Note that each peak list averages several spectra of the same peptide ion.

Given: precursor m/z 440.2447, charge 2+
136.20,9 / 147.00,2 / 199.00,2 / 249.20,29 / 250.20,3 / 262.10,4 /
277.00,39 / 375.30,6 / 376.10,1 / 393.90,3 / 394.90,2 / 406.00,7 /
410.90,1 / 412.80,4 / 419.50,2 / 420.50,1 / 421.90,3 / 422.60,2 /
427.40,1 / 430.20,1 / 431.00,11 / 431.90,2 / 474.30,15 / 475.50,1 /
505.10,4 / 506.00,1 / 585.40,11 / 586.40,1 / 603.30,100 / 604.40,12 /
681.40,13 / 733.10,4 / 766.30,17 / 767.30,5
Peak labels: 147.00 is y1+, 262.10 is y2+, 474.30 is y4+, 603.30 is y5+, 766.30 is y6+, 277.00 is b2+, 406.00 is b3+, 505.10 is b4+, 733.10 is b6+, 249.20 is a2+, 431.00 is precursor-H2O++, 136.20 is imm(Y), 506.00 is b4+ 13C, 604.40 is y5+ 13C, 767.30 is y6+ 13C
Assignment: LYEVIDK (near certain, 99%)
Elemental formula: C41H66N8O13
Calculated monoisotopic mass: 878.4749 Da
Explained intensity: 81%
Backbone bonds with an ion: 6 of 6
Organism: Schizosaccharomyces pombe
Residues the ladder does not order: none

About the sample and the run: Sample organism: Schizosaccharomyces pombe. Acquired with CID fragmentation. Fragment masses are of low resolution, good to about 0.5 m/z.